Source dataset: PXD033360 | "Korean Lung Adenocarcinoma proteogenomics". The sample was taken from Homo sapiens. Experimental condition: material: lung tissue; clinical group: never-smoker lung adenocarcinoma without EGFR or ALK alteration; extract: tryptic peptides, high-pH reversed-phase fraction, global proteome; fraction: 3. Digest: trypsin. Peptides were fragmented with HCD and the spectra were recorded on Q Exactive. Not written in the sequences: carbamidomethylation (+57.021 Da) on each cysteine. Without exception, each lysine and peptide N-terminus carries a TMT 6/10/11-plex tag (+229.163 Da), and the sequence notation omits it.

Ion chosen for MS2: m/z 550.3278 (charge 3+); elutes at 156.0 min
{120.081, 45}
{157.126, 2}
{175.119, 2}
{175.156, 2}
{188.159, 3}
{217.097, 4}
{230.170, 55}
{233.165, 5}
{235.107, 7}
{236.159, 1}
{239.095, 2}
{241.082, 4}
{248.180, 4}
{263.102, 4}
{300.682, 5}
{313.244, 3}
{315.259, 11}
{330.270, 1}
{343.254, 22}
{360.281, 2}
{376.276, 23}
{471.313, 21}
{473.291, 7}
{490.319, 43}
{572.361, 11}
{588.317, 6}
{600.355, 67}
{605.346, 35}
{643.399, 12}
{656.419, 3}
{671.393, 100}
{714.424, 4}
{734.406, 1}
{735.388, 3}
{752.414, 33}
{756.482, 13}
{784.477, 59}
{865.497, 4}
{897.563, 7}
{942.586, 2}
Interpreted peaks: 120.08 F immonium, 230.17 whole tag, 235.11 internal-FD-28, 263.10 internal-FD, 315.26 a1, 343.25 b1, 376.28 y1, 471.31 b2, 473.29 y2-17, 490.32 y2, 572.36 a3, 588.32 y3-17, 600.36 b3, 605.35 y3, 643.40 a4, 671.39 b4, 734.41 y4-18, 735.39 y4-17, 752.41 y4, 756.48 a5, 784.48 b5, 865.50 y5, 897.56 b6
Peptide: IQEALIFDNK 0.99
Modified residues: only the fixed ones
Elemental formula: C70[13C]8H127N15[15N]2O21
Mass error: +0.9 ppm
Explained intensity: 92%
Bonds covered: 9 of 9
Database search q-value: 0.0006
Observed mass: 1647.962 Da
Peptide ends: one end was not made by the enzyme
Residues the ladder does not order: none